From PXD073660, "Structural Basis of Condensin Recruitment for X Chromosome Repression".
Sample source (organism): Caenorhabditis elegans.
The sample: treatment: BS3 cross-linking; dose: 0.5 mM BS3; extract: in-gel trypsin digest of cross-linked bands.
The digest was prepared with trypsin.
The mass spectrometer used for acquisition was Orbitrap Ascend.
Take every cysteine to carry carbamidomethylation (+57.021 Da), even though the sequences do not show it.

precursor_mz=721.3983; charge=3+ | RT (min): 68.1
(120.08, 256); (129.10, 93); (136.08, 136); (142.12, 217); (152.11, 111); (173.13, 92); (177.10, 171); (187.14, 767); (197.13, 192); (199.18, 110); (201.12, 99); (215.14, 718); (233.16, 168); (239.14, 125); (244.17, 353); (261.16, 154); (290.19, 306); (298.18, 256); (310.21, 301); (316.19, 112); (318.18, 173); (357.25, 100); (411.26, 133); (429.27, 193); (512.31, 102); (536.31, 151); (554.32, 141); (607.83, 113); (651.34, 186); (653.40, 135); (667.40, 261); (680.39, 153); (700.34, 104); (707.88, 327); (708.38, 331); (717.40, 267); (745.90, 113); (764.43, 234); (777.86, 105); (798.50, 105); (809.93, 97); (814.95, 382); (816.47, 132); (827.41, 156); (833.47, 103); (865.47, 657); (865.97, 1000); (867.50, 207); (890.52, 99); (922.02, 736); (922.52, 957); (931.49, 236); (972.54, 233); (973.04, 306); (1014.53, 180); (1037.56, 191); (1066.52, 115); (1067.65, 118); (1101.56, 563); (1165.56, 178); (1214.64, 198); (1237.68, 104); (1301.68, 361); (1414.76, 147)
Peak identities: -
Candidate sequences: no confident match